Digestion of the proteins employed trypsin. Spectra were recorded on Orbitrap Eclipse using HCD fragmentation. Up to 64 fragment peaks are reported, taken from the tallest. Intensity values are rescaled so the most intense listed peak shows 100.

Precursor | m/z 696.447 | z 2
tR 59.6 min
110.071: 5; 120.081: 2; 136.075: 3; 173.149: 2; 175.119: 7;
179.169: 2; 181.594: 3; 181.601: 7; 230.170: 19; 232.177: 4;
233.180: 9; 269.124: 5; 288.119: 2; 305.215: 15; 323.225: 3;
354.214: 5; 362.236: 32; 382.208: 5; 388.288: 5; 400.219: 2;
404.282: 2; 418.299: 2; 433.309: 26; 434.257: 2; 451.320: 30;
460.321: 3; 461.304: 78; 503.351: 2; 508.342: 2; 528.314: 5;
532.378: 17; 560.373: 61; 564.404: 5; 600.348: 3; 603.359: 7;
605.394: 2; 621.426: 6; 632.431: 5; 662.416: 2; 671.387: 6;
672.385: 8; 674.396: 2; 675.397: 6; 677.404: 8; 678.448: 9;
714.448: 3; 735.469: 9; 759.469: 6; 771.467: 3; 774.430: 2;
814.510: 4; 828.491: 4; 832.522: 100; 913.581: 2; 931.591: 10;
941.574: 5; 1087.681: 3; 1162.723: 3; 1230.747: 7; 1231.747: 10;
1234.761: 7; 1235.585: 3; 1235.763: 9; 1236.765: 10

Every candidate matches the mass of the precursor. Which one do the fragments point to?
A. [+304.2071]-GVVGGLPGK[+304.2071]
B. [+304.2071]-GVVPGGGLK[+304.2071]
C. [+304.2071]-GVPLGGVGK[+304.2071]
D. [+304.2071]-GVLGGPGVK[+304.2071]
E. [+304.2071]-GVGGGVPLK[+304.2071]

Answer: B
Matched b and y ions by option: 9 for A, 14 for B, 6 for C, 5 for D and 7 for E.

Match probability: 0.99
Ions assigned: 451.32 -> y1 +K[+304.2071] | 564.40 -> y2 +L | 621.43 -> y3 +G | 678.45 -> y4 +G | 735.47 -> y5 +G | 832.52 -> y6 +P | 931.59 -> y7 +V | 362.24 -> b1 +[+304.2071]-G | 461.30 -> b2 +V | 560.37 -> b3 +V | 714.45 -> b5 +PG | 771.47 -> b6 +G | 828.49 -> b7 +G | 941.57 -> b8 +L | 433.31 -> a2 | 532.38 -> a3 | 913.58 -> a8 | 269.12 -> internal PGGG | 382.21 -> internal PGGGL | 305.22 -> intact tag